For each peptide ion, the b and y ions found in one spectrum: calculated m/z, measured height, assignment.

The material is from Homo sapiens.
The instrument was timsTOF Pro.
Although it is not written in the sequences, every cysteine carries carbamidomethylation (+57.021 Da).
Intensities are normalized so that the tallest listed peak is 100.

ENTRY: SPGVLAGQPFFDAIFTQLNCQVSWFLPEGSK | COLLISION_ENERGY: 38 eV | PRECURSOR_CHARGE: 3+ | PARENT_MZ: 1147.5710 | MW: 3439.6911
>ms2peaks
341.182(45) b4
420.209(67) y4
454.266(100) b5
517.262(66) y5
525.303(72) b6
630.346(44) y6
710.383(48) b8
776.367(53) y13²⁺
777.414(21) y7
896.938(50) y15²⁺
947.462(15) y16²⁺
954.504(35) b10
963.493(68) y8
1020.996(35) y17²⁺
1050.526(26) y9
1101.573(38) b11
1149.594(31) y10
1244.104(33) y21²⁺
1277.652(5) y11
1287.637(30) b13
1400.721(6) b14
1437.683(38) y12

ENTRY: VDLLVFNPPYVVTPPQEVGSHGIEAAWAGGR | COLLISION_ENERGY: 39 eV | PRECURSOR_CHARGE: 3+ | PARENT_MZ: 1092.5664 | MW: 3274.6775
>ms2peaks
328.187(100) b3
441.271(54) b4
540.339(98) b5
687.408(54) b6
801.451(59) b7
898.503(74) b8
909.948(67) y18²⁺
1010.006(69) y20²⁺
1059.540(86) y21²⁺
1158.619(63) b10
1238.124(47) y24²⁺
1368.680(65) y26²⁺

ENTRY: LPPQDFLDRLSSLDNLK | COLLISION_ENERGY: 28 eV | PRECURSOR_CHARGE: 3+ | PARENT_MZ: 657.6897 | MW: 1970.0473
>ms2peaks
374.240(17) y3
523.304(71) y9²⁺
637.359(57) y11²⁺
685.359(61) b12²⁺
689.383(62) y6
710.893(100) y12²⁺
768.407(31) y13²⁺
776.415(46) y7
799.415(51) b14²⁺
832.436(75) y14²⁺
880.963(86) y15²⁺
889.499(10) y8
929.489(59) y16²⁺

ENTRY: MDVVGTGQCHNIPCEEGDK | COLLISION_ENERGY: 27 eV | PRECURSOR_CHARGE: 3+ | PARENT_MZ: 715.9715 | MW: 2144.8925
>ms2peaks
247.075(29) b2
346.143(75) b3
417.669(50) y7²⁺
445.212(65) b4
448.204(27) y4
502.233(47) b5
577.246(35) y5
603.281(69) b6
737.277(69) y6
772.317(65) y13²⁺
788.361(41) b8
822.841(50) y14²⁺
834.330(50) y7
851.351(53) y15²⁺
900.886(100) y16²⁺
947.414(37) y8
948.391(10) b9
950.420(38) y17²⁺
1000.401(65) b18²⁺
1007.933(92) y18²⁺
1198.516(11) y10

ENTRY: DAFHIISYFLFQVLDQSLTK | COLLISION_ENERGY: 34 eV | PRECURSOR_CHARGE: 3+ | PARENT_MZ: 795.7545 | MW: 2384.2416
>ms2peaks
248.160(64) y2
361.245(60) y3
402.727(73) y7²⁺
448.277(62) y4
452.261(77) y8²⁺
471.199(51) b4
516.290(89) y9²⁺
547.769(95) b9²⁺
576.335(58) y5
584.283(76) b5
589.824(78) y10²⁺
604.311(30) b10²⁺
646.366(72) y11²⁺
677.845(64) b11²⁺
691.362(100) y6
697.367(52) b6
741.874(52) b12²⁺
784.399(14) b7
791.409(42) b13²⁺
804.446(93) y7
903.515(48) y8
947.462(45) b8
1013.009(52) b17²⁺
1026.562(36) y17²⁺
1031.573(65) y9
1094.531(28) b9
1178.642(92) y10
1207.615(41) b10
1354.683(25) b11
1482.742(46) b12

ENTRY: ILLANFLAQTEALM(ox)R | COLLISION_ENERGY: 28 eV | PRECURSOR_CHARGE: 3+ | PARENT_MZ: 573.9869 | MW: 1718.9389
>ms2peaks
227.175(61) b2
322.154(72) y2
340.259(27) b3
411.297(43) b4
435.238(48) y3
506.276(73) y4
524.776(59) y9²⁺
525.340(71) b5
635.318(52) y5
672.408(100) b6
736.366(77) y6
747.393(28) y13²⁺
785.492(14) b7
856.529(34) b8
864.424(68) y7
935.461(29) y8
984.588(14) b9
1048.546(30) y9
1195.614(22) y10

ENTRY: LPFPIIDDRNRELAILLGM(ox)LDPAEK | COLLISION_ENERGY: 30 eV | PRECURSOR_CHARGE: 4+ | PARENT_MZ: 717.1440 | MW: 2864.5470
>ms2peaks
438.710(76) y8²⁺
444.245(100) y4
559.272(9) y5
672.356(59) y6
796.460(24) b7
876.413(72) y8
882.494(68) b15²⁺
939.036(49) b16²⁺
989.497(34) y9

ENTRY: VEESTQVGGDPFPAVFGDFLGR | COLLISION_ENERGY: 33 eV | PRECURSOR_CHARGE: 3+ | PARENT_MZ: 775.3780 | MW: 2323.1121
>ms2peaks
491.261(65) y9²⁺
539.788(61) y10²⁺
607.320(42) y5
664.341(54) y6
674.299(85) b6
773.368(100) b7
776.383(74) y15²⁺
811.410(20) y7
825.917(54) y16²⁺
910.478(97) y8
1002.437(65) b10
1078.568(29) y10

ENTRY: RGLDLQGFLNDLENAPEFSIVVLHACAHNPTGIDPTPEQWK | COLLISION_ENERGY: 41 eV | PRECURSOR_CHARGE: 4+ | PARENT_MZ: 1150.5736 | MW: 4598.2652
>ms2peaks
461.251(54) y3
555.325(53) b5
557.804(77) b10²⁺
687.346(73) y5
740.405(81) b7
793.402(86) b14²⁺
828.921(100) b15²⁺
885.446(51) y7
887.473(44) b8
961.447(56) y17²⁺
1029.976(91) y18²⁺
1059.019(84) b19²⁺
1114.600(66) b10
1136.052(59) y20²⁺
1185.587(30) y21²⁺
1229.627(43) b11
1472.227(76) y26²⁺
1656.834(39) b15

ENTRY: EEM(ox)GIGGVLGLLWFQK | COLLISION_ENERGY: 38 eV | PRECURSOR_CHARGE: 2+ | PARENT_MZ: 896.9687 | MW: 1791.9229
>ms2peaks
259.092(36) b2
275.171(55) y2
406.128(27) b3
422.240(100) y3
463.149(59) b4
576.233(50) b5
608.319(58) y4
633.255(30) b6
690.276(32) b7
721.403(96) y5
789.345(26) b8
834.487(34) y6
891.509(81) y7
902.429(25) b9
959.450(40) b10
1004.593(38) y8
1072.534(14) b11
1103.661(39) y9
1160.683(35) y10
1185.618(27) b12
1217.704(97) y11
1330.788(35) y12
1387.810(18) y13
1518.766(5) b14

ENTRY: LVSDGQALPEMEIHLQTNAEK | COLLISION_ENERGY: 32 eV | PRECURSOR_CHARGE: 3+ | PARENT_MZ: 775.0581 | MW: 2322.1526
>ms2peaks
213.160(35) b2
276.155(33) y2
415.219(41) b4
527.288(88) y9²⁺
591.809(100) y10²⁺
600.299(55) b6
671.336(59) b7
690.342(64) y6
760.874(59) b14²⁺
770.377(63) y13²⁺
784.420(33) b8
803.426(46) y7
826.919(89) y14²⁺
862.438(59) y15²⁺
926.467(70) y16²⁺
940.485(31) y8
954.978(32) y17²⁺
1012.491(39) y18²⁺
1053.569(14) y9
1056.007(92) y19²⁺
1105.542(48) y20²⁺
1182.611(51) y10